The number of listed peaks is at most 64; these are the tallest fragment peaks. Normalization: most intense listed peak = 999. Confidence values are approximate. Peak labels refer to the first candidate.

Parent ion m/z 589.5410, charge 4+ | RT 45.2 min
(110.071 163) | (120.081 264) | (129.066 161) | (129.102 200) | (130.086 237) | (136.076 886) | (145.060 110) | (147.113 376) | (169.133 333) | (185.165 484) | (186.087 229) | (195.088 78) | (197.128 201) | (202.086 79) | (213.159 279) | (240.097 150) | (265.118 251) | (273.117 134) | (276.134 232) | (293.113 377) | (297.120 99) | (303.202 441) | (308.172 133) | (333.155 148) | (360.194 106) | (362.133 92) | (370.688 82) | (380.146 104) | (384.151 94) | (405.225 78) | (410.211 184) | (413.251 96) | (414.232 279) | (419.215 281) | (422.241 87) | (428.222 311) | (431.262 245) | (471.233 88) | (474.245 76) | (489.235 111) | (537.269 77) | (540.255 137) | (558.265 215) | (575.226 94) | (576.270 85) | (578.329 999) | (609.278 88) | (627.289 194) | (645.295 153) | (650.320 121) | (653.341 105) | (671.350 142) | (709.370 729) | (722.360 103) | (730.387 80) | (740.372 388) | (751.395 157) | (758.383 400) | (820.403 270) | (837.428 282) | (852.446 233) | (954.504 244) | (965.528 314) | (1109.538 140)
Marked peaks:
ion	m/z
y1	147.113
y3	303.202
y4	431.262
y5	578.329
y6	709.370
y7	837.428
y7++	419.215
y10	1109.538
b3	308.172
b4	471.233
b5	558.265
b6	671.350
b7	758.383
b8++	428.222
b9	954.504
y1-H2O	129.102
y1-NH3	130.086
y4-H2O	413.251
y4-NH3	414.232
y7-NH3	820.403
b5-H2O	540.255
b6-H2O	653.341
b7-H2O	740.372
b7-H2O++	370.688
a7	730.387
int(SG)	145.060
int(PV-CO)	169.133
int(GQ)	186.087
int(GH)	195.088
int(PV)	197.128
int(YE-CO)	265.118
int(SGQ)	273.117
int(FQ)	276.134
int(YE)	293.113
int(FQG)	333.155
int(PVY)	360.194
int(YES-H2O)	362.133
int(YES)	380.146
int(PVYE)	489.235
int(PVYES)	576.270
imm. H	110.071
imm. F	120.081
imm. Y	136.076
Top candidate: LGHYSLSPVYESGQQMFQGVK (near certain, 99%)
Modifications: none; Molecular formula: C106H159N27O32S; Theoretical neutral mass: 2354.1365 Da; Share of listed intensity explained: 77%; Bond coverage: 14 of 20; Protein's organism: Homo sapiens; Neutral mass: 2354.135 Da; Residues the ladder does not order: L1-H3, Y10-E11, S12-Q14, G19-V20

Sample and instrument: organism=Homo sapiens. The digesting enzyme was trypsin. For these spectra the fragmentation method was HCD.